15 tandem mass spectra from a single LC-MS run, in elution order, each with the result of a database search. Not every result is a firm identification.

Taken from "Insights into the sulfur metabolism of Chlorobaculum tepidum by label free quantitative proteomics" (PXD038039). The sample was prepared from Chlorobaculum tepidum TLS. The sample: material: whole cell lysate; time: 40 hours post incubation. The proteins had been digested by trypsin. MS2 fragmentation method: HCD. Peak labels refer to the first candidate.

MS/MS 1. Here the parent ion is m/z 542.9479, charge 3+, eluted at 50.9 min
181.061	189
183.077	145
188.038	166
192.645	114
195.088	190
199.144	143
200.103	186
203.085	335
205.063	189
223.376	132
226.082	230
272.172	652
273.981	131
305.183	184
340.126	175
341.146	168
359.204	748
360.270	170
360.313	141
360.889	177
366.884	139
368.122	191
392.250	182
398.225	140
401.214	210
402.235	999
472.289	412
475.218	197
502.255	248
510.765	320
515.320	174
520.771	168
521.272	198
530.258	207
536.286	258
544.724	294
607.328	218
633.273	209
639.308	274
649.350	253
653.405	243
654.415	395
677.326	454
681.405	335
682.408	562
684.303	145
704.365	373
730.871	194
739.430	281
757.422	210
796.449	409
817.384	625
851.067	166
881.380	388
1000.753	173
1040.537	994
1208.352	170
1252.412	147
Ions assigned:
  305.183 y3
  402.235 y4
  515.320 y5
  757.422 y8
  1040.537 y11
  520.771 y11²⁺
  203.085 b2
  704.365 y15-NH3²⁺
  341.146 int PGEG
  521.272 y11²⁺ 13C
Match: MAQGAKPGEGGQLPGTK (confidence 90%)
Mass error: +1.4 ppm
Share of listed intensity explained: 24%
Stretches of unproven order: M1-A2, Q3-K6, P7-E9, G10-Q12, G15-K17
Probably mixed in: GM(ox)GM(ox)FEEPR (2+, m/z 543.22): b2 205.063, y2 272.172, y3 401.214, y4 530.258, y5 677.326, y7 881.380

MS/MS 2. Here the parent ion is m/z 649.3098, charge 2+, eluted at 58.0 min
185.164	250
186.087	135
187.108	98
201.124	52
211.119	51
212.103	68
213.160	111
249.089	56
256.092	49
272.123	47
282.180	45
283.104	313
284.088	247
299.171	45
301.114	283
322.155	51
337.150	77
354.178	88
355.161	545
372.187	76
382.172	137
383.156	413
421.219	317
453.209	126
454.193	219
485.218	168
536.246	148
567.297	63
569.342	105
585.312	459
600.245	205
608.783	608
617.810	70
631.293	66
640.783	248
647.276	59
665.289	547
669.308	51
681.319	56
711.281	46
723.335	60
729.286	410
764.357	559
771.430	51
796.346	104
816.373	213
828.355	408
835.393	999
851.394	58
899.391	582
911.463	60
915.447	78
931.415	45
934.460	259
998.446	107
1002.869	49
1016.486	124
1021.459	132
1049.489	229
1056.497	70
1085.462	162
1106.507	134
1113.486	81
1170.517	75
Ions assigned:
  723.335 y6
  851.394 y7
  1085.462 y9
  213.160 b2
  1021.459 y9-CH4SO
  282.180 b3-H2O
  185.164 a2
Match: VLSM(ox)QESQTMK (confidence 90%)
Mass error: -0.3 ppm
Share of listed intensity explained: 7%
Stretches of unproven order: V1-L2, S3-M4, E6-K11
Probably mixed in: QGDVAVEDYM(ox)R (2+, m/z 649.79): b2 186.087, b3 301.114, y2 322.155, y3 485.218, y4 600.245, y5 729.286, y6 828.355, y7 899.391, y9 1113.486, y10 1170.517

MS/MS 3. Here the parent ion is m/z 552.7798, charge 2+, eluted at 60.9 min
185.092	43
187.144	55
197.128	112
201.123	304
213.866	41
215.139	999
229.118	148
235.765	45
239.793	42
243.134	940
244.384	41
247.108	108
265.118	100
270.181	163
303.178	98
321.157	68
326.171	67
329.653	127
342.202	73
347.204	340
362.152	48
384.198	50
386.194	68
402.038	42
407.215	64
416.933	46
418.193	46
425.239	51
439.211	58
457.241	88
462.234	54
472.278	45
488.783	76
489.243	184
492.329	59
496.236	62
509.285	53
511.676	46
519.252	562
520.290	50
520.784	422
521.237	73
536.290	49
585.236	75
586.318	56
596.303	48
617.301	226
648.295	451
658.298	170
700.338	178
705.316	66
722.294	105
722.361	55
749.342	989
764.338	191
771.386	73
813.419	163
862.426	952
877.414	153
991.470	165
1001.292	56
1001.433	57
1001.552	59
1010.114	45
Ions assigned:
  347.204 y3
  462.234 y4
  519.252 y5
  648.295 y6
  749.342 y7
  862.426 y8
  991.470 y9
  496.236 y9²⁺
  243.134 b2
  215.139 a2
Match: LEITEGDATR (confidence 99%)
Mass error: -0.7 ppm
Share of listed intensity explained: 52%
Stretches of unproven order: A8-R10

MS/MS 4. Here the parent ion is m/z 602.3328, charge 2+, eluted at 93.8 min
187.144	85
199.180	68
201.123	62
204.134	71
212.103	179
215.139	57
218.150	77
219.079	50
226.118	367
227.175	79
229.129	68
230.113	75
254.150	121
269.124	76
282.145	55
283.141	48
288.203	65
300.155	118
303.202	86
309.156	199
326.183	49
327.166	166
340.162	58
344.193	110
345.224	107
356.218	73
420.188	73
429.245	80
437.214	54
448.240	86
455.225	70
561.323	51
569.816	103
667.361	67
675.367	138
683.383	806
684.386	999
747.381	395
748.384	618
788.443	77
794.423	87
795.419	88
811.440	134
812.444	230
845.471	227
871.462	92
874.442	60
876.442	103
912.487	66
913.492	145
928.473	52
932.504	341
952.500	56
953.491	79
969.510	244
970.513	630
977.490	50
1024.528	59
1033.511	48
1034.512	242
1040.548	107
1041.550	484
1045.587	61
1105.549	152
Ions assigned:
  218.150 y2
  448.240 y4
  561.323 y5
  675.367 y6
  788.443 y7
  845.471 y8
  932.504 y9
  1045.587 y10
  201.123 y2-NH3
  254.150 b3-H2O
Match: GTLSGINLTEAK (confidence 90%)
Mass error: +0.3 ppm
Share of listed intensity explained: 12%
Stretches of unproven order: G1-T2, T9-E10, A11-K12

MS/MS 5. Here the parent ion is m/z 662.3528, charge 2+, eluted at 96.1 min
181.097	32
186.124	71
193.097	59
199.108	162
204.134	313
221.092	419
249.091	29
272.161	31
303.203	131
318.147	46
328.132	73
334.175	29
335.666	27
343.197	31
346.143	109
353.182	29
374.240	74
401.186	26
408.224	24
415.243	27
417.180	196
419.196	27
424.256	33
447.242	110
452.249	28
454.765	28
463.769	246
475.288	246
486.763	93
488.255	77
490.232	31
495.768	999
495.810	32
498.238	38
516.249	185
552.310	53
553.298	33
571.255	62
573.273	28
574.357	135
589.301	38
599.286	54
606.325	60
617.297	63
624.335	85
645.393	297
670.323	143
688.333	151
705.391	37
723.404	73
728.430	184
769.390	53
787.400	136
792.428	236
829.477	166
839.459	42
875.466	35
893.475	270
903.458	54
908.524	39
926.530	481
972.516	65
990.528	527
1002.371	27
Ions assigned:
  204.134 y2
  303.203 y3
  374.240 y4
  475.288 y5
  574.357 y6
  645.393 y7
  792.428 y8
  893.475 y9
  447.242 y9²⁺
  990.528 y10
  495.768 y10²⁺
  552.310 y11²⁺
  221.092 b2
  334.175 b3
  186.124 y2-H2O
  728.430 y8-CH4SO
  829.477 y9-CH4SO
  875.466 y9-H2O
  415.243 y9-CH4SO²⁺
  926.530 y10-CH4SO
  972.516 y10-H2O
  463.769 y10-CH4SO²⁺
  486.763 y10-H2O²⁺
  193.097 a2
  181.097 int PT-H2O
  199.108 int PT
  249.091 int TM(ox)
  272.161 int AVT
  318.147 int M(ox)AV
  328.132 int PTM(ox)-H2O
  343.197 int AVTA
  346.143 int PTM(ox)
  417.180 int PTM(ox)A
  419.196 int TM(ox)AV
  516.249 int PTM(ox)AV
  617.297 int PTM(ox)AVT
Match: YGIPTM(ox)AVTAVGK (confidence 99%)
Mass error: +0.5 ppm
Share of listed intensity explained: 81%
Stretches of unproven order: Y1-G2, G12-K13

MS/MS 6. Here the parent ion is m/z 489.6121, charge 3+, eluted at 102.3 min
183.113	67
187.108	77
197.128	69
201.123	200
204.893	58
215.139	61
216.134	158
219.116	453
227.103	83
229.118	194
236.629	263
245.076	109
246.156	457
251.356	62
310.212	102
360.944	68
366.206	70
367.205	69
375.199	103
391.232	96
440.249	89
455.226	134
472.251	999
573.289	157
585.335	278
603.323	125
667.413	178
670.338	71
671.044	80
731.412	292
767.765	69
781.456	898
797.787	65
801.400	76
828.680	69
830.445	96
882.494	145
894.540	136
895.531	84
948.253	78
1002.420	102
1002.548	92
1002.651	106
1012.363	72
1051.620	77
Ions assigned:
  246.156 y2
  375.199 y3
  472.251 y4
  236.629 y4²⁺
  585.335 y5
  781.456 y7
  391.232 y7²⁺
  894.540 y8
  229.118 b2
  573.289 b5
  882.494 b8
  455.226 y4-NH3
  201.123 a2
  197.128 int PV
  216.134 int SK
  227.103 int PE
  245.076 int DE
  310.212 int LPV
Match: IDESKLPVLPEAR (confidence 99%)
Mass error: +0.3 ppm
Share of listed intensity explained: 62%
Stretches of unproven order: I1-D2, E3-K5, P7-V8, A12-R13

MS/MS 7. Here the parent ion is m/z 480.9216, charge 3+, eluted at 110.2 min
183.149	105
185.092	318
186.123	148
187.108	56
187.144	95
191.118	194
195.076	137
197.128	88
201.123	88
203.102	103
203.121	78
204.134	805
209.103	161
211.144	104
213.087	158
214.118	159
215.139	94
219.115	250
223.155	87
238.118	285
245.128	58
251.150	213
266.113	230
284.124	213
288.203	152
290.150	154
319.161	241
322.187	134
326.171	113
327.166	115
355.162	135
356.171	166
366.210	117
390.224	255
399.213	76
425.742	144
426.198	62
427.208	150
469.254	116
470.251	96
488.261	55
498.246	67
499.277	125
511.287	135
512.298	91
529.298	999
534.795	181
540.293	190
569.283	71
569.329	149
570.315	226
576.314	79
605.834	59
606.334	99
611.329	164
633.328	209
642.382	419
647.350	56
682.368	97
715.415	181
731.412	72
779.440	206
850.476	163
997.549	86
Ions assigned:
  204.134 y2
  319.161 y3
  529.298 y5
  642.382 y6
  779.440 y7
  390.224 y7²⁺
  850.476 y8
  425.742 y8²⁺
  997.549 y9
  499.277 y9²⁺
  534.795 y10²⁺
  570.315 y11²⁺
  605.834 y12²⁺
  186.123 y2-H2O
  187.108 y2-NH3
  511.287 y5-H2O
  647.350 y13-H2O²⁺
  213.087 b2-H2O
  284.124 b3-H2O
  355.162 b4-H2O
  426.198 b5-H2O
  203.102 a2
  183.149 int LP-CO
  191.118 int AF-CO
  209.103 int AH
  211.144 int LP
  214.118 int AAA
  219.115 int AF
  223.155 int HL-CO
  251.150 int HL
  290.150 int AAF
  322.187 int AHL
  326.171 int PLD
  356.171 int FAH
  427.208 int AFAH
  469.254 int FAHL
Match: ETAAAFAHLPLDGK (confidence 99%)
Mass error: +1.4 ppm
Share of listed intensity explained: 67%
Stretches of unproven order: E1-T2, P10-L11, G13-K14

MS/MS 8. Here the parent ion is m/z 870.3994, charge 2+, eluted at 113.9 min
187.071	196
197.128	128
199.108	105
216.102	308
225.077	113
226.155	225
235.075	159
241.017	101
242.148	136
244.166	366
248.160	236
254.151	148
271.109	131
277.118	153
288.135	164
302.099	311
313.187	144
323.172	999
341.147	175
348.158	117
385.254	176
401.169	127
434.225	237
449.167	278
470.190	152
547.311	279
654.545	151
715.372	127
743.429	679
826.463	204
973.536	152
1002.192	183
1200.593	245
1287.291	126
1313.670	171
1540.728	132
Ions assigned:
  248.160 y2
  434.225 y4
  547.311 y5
  743.429 y7
  826.463 y8-CH4SO
  973.536 y9-CH4SO
  288.135 a2
  302.099 int EGD
Match: WEGDTNFM(ox)PVLGETK (confidence 90%)
Mass error: -1.7 ppm
Share of listed intensity explained: 29%
Stretches of unproven order: W1-M8, P9-V10, G12-E13, T14-K15

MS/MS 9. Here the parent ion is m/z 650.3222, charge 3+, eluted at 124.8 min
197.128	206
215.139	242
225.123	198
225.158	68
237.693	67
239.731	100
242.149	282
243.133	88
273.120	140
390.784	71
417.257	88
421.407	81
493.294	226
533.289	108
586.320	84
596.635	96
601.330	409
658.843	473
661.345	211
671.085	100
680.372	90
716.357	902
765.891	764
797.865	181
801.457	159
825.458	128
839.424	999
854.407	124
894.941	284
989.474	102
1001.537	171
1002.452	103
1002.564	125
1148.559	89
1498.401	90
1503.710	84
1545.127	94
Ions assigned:
  417.257 y3
  801.457 y7
  1001.537 y9
  1148.559 y10
  797.865 y14²⁺
  854.407 y15²⁺
  242.149 b2
  225.123 b2-NH3
Match: LQIDEAMM(ox)AEAEALKNR (confidence 75%); or LQIDEAM(ox)MAEAEALKNR (confidence 15%)
The peaks do not settle the modification site.

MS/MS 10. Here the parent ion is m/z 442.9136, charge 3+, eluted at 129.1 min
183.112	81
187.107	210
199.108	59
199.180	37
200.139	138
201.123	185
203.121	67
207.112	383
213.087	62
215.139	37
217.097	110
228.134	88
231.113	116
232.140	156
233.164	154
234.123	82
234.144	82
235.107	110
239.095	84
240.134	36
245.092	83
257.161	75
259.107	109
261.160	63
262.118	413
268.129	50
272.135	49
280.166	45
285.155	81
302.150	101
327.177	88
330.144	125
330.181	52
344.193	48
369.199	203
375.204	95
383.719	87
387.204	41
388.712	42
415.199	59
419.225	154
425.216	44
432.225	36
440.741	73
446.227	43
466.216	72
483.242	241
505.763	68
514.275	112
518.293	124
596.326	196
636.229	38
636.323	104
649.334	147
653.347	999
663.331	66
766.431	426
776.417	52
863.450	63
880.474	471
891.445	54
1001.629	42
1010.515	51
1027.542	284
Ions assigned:
  232.140 y2
  369.199 y3
  483.242 y4
  596.326 y5
  653.347 y6
  327.177 y6²⁺
  766.431 y7
  383.719 y7²⁺
  880.474 y8
  440.741 y8²⁺
  1027.542 y9
  514.275 y9²⁺
  187.107 b2
  466.216 y4-NH3
  636.323 y6-NH3
  375.204 y7-NH3²⁺
  863.450 y8-NH3
  432.225 y8-NH3²⁺
  1010.515 y9-NH3
  505.763 y9-NH3²⁺
  183.112 int SI-H2O
  200.139 int NL-CO
  201.123 int SI
  228.134 int NL
  233.164 int IF-CO
  234.123 int FN-CO
  261.160 int IF
  262.118 int FN
  285.155 int NLG
Match: VSIFNLGLNHGR (confidence 99%)
Mass error: -1.1 ppm
Share of listed intensity explained: 65%
Stretches of unproven order: V1-S2, G11-R12

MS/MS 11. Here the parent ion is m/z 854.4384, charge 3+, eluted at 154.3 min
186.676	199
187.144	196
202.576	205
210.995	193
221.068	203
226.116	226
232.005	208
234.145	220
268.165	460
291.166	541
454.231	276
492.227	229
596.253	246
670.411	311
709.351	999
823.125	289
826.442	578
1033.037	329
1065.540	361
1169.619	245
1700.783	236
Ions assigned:
  234.145 y2
  291.166 y3
  454.231 y4
  709.351 y7
  1169.619 y11
  268.165 b3-H2O
Match: ATLFTTEM(ox)IRPDTVFLPSAYGSK (confidence 60%)

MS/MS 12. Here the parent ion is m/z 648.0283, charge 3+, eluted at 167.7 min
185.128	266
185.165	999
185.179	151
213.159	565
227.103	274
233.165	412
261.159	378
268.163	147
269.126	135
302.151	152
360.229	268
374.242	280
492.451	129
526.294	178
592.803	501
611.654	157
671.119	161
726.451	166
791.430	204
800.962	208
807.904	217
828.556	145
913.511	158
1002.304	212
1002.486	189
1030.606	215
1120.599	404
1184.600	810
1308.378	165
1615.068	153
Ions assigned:
  526.294 y4
  1184.600 y10
  592.803 y10²⁺
  213.159 b2
  360.229 b3
  1120.599 y10-CH4SO
  185.165 a2
  374.242 int FLL
Match: IVFLLATPETM(ox)LAEHLK (confidence 90%)
Mass error: -0.7 ppm
Share of listed intensity explained: 48%
Stretches of unproven order: I1-V2, L4-T7, P8-A13, E14-K17

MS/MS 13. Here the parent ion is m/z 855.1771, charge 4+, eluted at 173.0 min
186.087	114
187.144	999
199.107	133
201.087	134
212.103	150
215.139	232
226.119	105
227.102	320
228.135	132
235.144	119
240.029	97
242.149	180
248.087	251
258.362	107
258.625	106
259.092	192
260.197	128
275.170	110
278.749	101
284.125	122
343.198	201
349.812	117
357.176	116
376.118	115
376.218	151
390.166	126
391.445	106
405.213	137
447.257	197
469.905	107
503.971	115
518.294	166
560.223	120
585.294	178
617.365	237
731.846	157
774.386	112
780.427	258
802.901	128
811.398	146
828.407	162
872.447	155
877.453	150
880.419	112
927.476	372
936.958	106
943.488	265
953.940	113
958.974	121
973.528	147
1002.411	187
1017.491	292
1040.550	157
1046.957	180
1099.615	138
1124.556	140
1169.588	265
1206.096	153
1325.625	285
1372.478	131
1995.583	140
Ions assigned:
  275.170 y2
  376.218 y3
  447.257 y4
  518.294 y5
  617.365 y6
  780.427 y7
  943.488 y8
  1169.588 y10
  585.294 y10²⁺
  880.419 y15²⁺
  215.139 b2
  936.958 b17²⁺
  1124.556 b20²⁺
  828.407 y14-NH3²⁺
  187.144 a2
  242.149 int VAA
  343.198 int VAAT
  357.176 int NLE
  390.166 int PEY
  405.213 int YVAA
Match: TLPNLELHGLDM(ox)HIGSQIFDPEYYVAATQK picked at isotope +1 (confidence 90%)
Share of listed intensity explained: 41%
Stretches of unproven order: T1-L2, P3-G15, S16-Q17, I18-D20, P21-E22, Q29-K30

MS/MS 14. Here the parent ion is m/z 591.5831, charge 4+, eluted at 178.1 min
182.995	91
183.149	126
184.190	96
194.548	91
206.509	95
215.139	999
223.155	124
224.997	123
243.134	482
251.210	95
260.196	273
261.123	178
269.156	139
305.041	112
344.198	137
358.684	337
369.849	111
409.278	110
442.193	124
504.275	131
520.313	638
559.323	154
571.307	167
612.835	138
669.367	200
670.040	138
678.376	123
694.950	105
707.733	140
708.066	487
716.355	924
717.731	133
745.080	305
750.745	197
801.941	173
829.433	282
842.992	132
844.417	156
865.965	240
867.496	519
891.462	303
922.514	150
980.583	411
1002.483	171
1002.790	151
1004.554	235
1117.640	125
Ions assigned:
  260.196 y2
  520.313 y4
  867.496 y7
  980.583 y8
  1117.640 y9
  559.323 y9²⁺
  842.992 y14²⁺
  1004.554 y17²⁺
  670.040 y17³⁺
  707.733 y18³⁺
  750.745 y19³⁺
  243.134 b2
  922.514 b16²⁺
  215.139 a2
  261.123 int PY
  344.198 int FVP
Match: LELGEHNLLNIHLTFVPYIK (confidence 90%)
Mass error: -0.7 ppm
Share of listed intensity explained: 45%
Stretches of unproven order: G4-H6, N7-I11, T14-V16, P17-Y18, I19-K20

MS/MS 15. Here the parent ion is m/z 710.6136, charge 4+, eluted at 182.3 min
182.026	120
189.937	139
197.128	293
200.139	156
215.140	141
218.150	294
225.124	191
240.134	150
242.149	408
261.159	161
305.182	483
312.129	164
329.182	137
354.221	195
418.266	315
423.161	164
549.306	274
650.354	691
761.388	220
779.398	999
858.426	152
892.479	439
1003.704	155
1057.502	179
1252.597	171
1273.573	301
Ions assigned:
  218.150 y2
  305.182 y3
  418.266 y4
  549.306 y5
  650.354 y6
  779.398 y7
  892.479 y8
  242.149 b2
  329.182 b3
  1057.502 b9
  1273.573 b11
  200.139 y2-H2O
  761.388 y7-H2O
  225.124 b2-NH3
  261.159 int FL
  312.129 int SSH
Match: LQSSHFLDEDTKLFASQLETMLSAK (confidence 90%)
Mass error: +5.0 ppm
Share of listed intensity explained: 76%
Stretches of unproven order: L1-Q2, S4-E9, D10-T11, K12-Q17, A24-K25